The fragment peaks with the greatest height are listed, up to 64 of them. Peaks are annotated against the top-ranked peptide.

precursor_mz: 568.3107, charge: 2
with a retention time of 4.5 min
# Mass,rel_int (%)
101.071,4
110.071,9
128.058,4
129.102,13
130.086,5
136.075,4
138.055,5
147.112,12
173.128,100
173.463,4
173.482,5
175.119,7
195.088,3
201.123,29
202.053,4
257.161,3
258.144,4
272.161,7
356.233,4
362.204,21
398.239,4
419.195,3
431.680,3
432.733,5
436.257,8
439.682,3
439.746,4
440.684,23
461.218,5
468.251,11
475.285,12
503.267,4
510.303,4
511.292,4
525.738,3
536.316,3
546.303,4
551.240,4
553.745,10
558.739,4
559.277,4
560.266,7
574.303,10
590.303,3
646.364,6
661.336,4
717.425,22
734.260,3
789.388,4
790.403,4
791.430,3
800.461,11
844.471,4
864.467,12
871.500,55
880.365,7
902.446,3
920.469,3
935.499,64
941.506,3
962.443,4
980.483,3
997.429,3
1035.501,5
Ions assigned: a_2 173.128 | y_7 935.499 | y_7-64 871.500 | b_2 201.123 | y_5 717.425 | y_3 362.204 | y_1-18 129.102 | y_6 864.467 | y_1 147.112 | y_4 475.285 | y_7(2+) 468.251 | y_6-64 800.461 | int. AM(ox)K(gg)I 574.303 | b_3 272.161 | y_1-17 130.086 | int. AM(ox)K(gg) 461.218 | y_6(2+) 432.733 | immonium Q 101.071 | b_5 661.336 | int. M(ox)K(gg)I 503.267 | y_2-17 258.144 | b_4 419.195 | y_2-18 257.161
Candidate sequences:
1. TVAM(ox)K(gg)ISQK: 99%
Modified residues: oxidation on M4 and a diglycine remnant of ubiquitin on K5; Chemical formula: C47H86N14O16S; Calculated mass: 1134.6067 Da; Matched intensity: 68%; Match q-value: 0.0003; Precursor neutral mass: 1134.607 Da

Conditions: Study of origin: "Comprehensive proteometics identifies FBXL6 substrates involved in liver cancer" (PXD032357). Source organism: Mus musculus. Recorded for this sample: material: liver tissue; health: hepatocellular carcinoma. Digestion of the proteins employed trypsin. Note that the data were acquired on Orbitrap Fusion with HCD fragmentation.